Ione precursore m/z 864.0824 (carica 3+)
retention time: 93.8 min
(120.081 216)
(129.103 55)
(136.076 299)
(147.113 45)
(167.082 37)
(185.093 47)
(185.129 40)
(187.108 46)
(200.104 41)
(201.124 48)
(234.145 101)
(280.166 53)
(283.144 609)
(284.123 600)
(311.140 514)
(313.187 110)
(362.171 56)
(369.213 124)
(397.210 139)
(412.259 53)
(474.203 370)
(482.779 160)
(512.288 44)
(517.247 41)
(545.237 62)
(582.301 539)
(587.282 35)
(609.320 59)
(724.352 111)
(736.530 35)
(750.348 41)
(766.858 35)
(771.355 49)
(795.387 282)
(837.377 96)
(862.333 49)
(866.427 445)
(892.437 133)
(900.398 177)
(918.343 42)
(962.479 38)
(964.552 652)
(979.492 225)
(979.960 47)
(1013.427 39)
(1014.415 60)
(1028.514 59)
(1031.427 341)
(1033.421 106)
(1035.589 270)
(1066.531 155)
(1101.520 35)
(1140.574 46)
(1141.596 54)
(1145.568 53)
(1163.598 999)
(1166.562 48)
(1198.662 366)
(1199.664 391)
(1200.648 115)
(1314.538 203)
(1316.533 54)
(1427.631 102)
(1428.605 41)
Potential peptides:
1. IAEVENDEMPADLPSLAADFVESK (confident)
PTMs: none
Chemical formula: C112H176N26O42S
Precursor mass error: +3.8 ppm
Intensity explained: 51%
Cleavages seen: 14 of 23
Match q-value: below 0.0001
Protein: Albumin (ALB, P02768)
Protein positions: 314-337
Protein's organism: Homo sapiens
Precursor neutral mass: 2589.225 Da
Peptide ends: one end was not made by the enzyme
Order not fixed by the main ion series: I1-A2, E3-D7, P10-D12, F20-E22
Labelled peaks:
y_11 1163.598
internal PAD 284.123
y_11²⁺ 582.301
y_8 866.427
b_9 1031.427
y_7 795.387
y_9 979.492
Imm-F 120.081
b_12 1314.538
b_8 900.398
y_10 1066.531
internal PADL 397.210
internal PSLA 369.213
y_6 724.352
b_13 1427.631
y_2 234.145
b_9-NH3 1014.415
y_5 609.320
internal DFV 362.171
y_1-H2O 129.103
y_11-H2O 1145.568
b_7 771.355
internal SL 201.124
internal PS 185.093
y_1 147.113
b_2 185.129
b_9-H2O 1013.427
y_9-NH3 962.479
internal PS-H2O 167.082

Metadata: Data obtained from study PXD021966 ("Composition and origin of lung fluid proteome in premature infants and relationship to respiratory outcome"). The biological source of the sample is Homo sapiens. Recorded for this sample: material: tracheal aspirate; clinical group: intubated premature infant with lung injury. The proteins had been digested by trypsin. The fragmentation method was HCD, and the measurements were made on Q Exactive.